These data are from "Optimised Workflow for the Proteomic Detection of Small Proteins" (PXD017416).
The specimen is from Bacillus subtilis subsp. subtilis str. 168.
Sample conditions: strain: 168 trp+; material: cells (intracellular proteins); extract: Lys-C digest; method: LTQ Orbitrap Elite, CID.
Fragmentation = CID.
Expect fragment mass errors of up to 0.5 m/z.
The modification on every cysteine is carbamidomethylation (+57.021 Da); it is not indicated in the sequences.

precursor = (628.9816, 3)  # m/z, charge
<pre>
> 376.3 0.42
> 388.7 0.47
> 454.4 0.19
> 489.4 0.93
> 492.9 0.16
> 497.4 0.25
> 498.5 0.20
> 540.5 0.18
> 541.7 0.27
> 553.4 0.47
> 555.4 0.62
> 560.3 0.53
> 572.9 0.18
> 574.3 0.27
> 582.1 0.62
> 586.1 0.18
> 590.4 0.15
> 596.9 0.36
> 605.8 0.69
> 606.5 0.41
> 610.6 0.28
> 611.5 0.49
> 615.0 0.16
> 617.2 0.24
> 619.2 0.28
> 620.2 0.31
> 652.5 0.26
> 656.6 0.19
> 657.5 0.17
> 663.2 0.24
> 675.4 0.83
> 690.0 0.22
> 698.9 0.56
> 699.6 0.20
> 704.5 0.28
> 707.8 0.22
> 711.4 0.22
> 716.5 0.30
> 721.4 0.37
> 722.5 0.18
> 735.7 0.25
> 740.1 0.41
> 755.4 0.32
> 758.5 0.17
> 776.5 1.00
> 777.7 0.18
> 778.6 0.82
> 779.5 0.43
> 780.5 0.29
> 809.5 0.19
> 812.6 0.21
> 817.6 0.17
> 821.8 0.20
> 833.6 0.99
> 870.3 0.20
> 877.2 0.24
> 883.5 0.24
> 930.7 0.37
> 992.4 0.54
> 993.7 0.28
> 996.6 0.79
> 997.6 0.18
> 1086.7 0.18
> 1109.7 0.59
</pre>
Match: AGDPLQEGDIITDAIRSN
Conf.: 99%
Molecular formula: C78H129N23O31 | Theoretical neutral mass: 1883.9225 Da | Intensity explained: 48% | Cleavages seen: 13 of 17 | Measured neutral mass: 1883.923 Da | Termini: one end was not made by the enzyme
Identified fragments:
<pre>
> 376.3 0.42 "y3"
> 388.7 0.47 "unassigned"
> 454.4 0.19 "b5"
> 489.4 0.93 "y4"
> 492.9 0.16 "unassigned"
> 497.4 0.25 "unassigned"
> 498.5 0.20 "unassigned"
> 540.5 0.18 "unassigned"
> 541.7 0.27 "unassigned"
> 553.4 0.47 "unassigned"
> 555.4 0.62 "b11^2"
> 560.3 0.53 "y5"
> 572.9 0.18 "unassigned"
> 574.3 0.27 "unassigned"
> 582.1 0.62 "unassigned"
> 586.1 0.18 "unassigned"
> 590.4 0.15 "unassigned"
> 596.9 0.36 "b12-H2O^2"
> 605.8 0.69 "b12^2"
> 606.5 0.41 "unassigned"
> 610.6 0.28 "unassigned"
> 611.5 0.49 "unassigned"
> 615.0 0.16 "unassigned"
> 617.2 0.24 "unassigned"
> 619.2 0.28 "unassigned"
> 620.2 0.31 "unassigned"
> 652.5 0.26 "y12^2"
> 656.6 0.19 "unassigned"
> 657.5 0.17 "unassigned"
> 663.2 0.24 "unassigned"
> 675.4 0.83 "y6"
> 690.0 0.22 "b14-H2O^2"
> 698.9 0.56 "b14^2"
> 699.6 0.20 "unassigned"
> 704.5 0.28 "unassigned"
> 707.8 0.22 "unassigned"
> 711.4 0.22 "b7"
> 716.5 0.30 "y13^2"
> 721.4 0.37 "unassigned"
> 722.5 0.18 "unassigned"
> 735.7 0.25 "unassigned"
> 740.1 0.41 "unassigned"
> 755.4 0.32 "b15^2"
> 758.5 0.17 "unassigned"
> 776.5 1.00 "y7"
> 777.7 0.18 "unassigned"
> 778.6 0.82 "unassigned"
> 779.5 0.43 "unassigned"
> 780.5 0.29 "unassigned"
> 809.5 0.19 "unassigned"
> 812.6 0.21 "y15-H2O^2"
> 817.6 0.17 "unassigned"
> 821.8 0.20 "y15^2"
> 833.6 0.99 "b16^2"
> 870.3 0.20 "unassigned"
> 877.2 0.24 "b17^2"
> 883.5 0.24 "b9"
> 930.7 0.37 "unassigned"
> 992.4 0.54 "unassigned"
> 993.7 0.28 "unassigned"
> 996.6 0.79 "b10"
> 997.6 0.18 "b10 M+1"
> 1086.7 0.18 "unassigned"
> 1109.7 0.59 "b11"
</pre>